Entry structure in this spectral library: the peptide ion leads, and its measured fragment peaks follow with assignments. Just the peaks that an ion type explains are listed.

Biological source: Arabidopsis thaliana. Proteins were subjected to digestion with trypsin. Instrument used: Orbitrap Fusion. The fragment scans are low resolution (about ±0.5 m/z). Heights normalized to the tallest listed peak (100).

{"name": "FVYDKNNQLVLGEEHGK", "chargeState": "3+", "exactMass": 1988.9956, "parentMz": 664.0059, "peak_mz": [219.2,229.1,247.2,300.1,323.1,341.2,470.2,505.2,625.3,656.2,657.4,769.5,868.4,981.6,1009.5,1010.6,1109.6,1337.5], "relInt": [98,7,27,6,7,16,24,26,22,69,22,100,36,13,21,12,8,6], "assignment": ["a2","b2-18","b2","y5(2+)","y3-18","y3","y4","b8(2+)","a5","y6","y6 13C","y7","y8","y9","b8","b8 13C","y10","y12"]}
Posterior probability: 99%